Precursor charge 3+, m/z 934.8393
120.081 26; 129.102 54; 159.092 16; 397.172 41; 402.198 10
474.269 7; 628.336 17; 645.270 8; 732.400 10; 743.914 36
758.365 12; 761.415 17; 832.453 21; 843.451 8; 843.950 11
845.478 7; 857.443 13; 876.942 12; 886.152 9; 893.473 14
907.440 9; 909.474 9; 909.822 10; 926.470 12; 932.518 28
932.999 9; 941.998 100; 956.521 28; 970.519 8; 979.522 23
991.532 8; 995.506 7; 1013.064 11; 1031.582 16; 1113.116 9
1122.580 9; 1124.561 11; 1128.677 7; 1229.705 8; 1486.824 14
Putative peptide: MTLTMSLLPKPGEEPRPPVTVFFSK
How sure: 0.60
Not ruled out: another sequence or form (prob. 0.40)
Peaks accounted for:
843.950 → y15^2
956.521 → y17^2
1013.064 → y18^2
1113.116 → y20^2
129.102 → y1-H2O
970.519 → b9-H2O
979.522 → b18-H2O^2
120.081 → immonium F
Likely co-fragmented peptide: SGKEQDIVLNMFKFDVPPSDPGTSLVSLSDRNLK/4 at m/z 934.24, with b4 402.198, y6 732.400, b7 758.365, y7 845.478, y8 932.518, y9 1031.582, y14 1486.824

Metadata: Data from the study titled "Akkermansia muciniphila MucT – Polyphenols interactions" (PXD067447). Species of origin: Akkermansia muciniphila ATCC BAA-835. Sample conditions: strain: MucT (ATCC BAA-835); material: cells; medium: basal medium; treatment: vehicle control; time: 21 h. The digestion used trypsin. These are HCD spectra acquired on Orbitrap Exploris 480.